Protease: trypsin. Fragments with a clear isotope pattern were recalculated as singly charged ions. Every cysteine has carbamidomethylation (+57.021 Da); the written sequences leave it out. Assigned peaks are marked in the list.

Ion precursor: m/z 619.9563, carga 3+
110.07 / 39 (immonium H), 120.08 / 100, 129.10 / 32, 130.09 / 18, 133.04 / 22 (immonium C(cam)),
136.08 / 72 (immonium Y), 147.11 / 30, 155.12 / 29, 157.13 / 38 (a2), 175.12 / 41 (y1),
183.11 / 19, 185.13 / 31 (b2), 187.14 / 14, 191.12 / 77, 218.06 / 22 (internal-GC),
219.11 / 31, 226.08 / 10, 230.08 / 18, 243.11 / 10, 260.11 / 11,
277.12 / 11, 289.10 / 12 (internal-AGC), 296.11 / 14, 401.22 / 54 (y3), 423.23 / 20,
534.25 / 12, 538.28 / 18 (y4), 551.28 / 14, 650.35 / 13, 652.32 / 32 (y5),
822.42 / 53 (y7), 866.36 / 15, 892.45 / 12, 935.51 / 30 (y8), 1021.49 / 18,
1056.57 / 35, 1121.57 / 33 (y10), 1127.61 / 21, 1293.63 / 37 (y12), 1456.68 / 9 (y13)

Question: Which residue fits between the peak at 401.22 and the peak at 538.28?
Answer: A residue mass of 137.06, that of histidine (H), matches the observed gap of 137.06.

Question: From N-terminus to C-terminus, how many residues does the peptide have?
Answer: It has 17 residues.

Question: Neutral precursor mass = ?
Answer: First m/z − 1.00728, then × 3: 1856.847 Da.

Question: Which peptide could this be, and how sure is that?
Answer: LAGCYGN(deam)GELGINHPER
Confidence: 95%
Next best: none close